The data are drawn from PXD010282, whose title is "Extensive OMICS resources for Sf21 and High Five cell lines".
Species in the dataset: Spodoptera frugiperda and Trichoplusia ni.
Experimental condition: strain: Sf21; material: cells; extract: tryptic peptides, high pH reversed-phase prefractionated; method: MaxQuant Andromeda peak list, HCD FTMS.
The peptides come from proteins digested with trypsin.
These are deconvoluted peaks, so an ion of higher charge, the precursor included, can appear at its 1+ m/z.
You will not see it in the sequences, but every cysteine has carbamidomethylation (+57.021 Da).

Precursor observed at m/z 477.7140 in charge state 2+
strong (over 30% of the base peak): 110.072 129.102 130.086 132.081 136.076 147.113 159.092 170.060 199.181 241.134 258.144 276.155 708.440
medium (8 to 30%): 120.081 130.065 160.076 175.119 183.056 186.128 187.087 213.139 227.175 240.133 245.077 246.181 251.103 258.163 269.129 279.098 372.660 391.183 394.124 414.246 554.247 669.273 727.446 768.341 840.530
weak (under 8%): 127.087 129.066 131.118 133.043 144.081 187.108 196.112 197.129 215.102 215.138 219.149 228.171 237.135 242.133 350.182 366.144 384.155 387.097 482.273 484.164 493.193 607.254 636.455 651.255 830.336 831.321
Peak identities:
129.102,y1-H2O
130.086,y1-NH3
136.076,immonium Y
147.113,y1
159.092,immonium W
258.144,y2-H2O
258.163,a2
276.155,y2
391.183,y3
394.124,internal-DYD
493.193,internal-VDYD
554.247,y4
669.273,y5
768.341,y6
Proposed peptide: WVDYDEK
Reliability: 99%
PTMs: none; Molecular formula: C44H59N9O15; Calculated mass: 953.4131 Da; Precursor error: +0.4 ppm; Precursor neutral mass: 953.413 Da; Cleavage: one end was not made by the enzyme